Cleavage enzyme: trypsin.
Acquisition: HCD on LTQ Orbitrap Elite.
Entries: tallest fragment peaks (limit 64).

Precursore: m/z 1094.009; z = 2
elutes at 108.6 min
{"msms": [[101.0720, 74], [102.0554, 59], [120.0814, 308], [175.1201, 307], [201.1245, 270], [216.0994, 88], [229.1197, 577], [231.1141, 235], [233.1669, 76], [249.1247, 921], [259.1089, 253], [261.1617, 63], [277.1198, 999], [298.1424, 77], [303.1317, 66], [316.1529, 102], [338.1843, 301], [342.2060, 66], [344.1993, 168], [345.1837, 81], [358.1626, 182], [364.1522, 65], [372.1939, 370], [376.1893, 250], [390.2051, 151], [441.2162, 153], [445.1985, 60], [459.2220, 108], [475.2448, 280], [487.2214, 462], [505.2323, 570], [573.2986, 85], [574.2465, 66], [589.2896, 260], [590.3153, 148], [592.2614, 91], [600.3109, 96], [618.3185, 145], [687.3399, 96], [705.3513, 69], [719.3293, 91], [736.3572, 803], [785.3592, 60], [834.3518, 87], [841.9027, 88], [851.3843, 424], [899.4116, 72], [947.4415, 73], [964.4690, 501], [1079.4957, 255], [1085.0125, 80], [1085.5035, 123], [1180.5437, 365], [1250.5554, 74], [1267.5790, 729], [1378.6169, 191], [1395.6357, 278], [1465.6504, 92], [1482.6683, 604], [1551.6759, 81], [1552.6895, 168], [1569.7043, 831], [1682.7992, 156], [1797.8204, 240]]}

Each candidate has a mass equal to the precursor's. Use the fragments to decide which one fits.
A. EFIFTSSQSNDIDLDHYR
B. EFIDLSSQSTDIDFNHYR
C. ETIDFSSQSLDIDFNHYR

Answer: B
Looking at matched b and y ions, we get 7 for A, 23 for B and 8 for C.

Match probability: 0.99
Explained peaks: 175.12: y1+ | 338.18: y2+ | 475.24: y3+ | 589.29: y4+ | 736.36: y5+ | 851.38: y6+ | 964.47: y7+ | 1079.50: y8+ | 1180.54: y9+ | 1267.58: y10+ | 1395.64: y11+ | 1482.67: y12+ | 1569.70: y13+ | 785.36: y13++ | 1682.80: y14+ | 841.90: y14++ | 1797.82: y15+ | 899.41: y15++ | 277.12: b2+ | 390.21: b3+ | 505.23: b4+ | 618.32: b5+ | 705.35: b6+ | 719.33: y5-NH3+ | 834.35: y6-NH3+ | 947.44: y7-NH3+ | 1250.56: y10-NH3+ | 1378.62: y11-NH3+ | 1465.65: y12-NH3+ | 1552.69: y13-NH3+ | 259.11: b2-H2O+ | 372.19: b3-H2O+ | 487.22: b4-H2O+ | 600.31: b5-H2O+ | 687.34: b6-H2O+ | 102.06: a1+ | 249.12: a2+ | 1085.01: precursor-H2O++ | 1085.50: precursor-NH3++ | 201.12: int(LS) | 216.10: int(SQ) | 229.12: int(ID) | 233.17: int(FI-CO) | 261.16: int(FI) | 298.14: int(DLS-H2O) | 303.13: int(SSQ) | 316.15: int(DLS) | 342.21: int(IDL) | 376.19: int(FID) | 445.20: int(TDID) | 101.07: imm. Q | 120.08: imm. F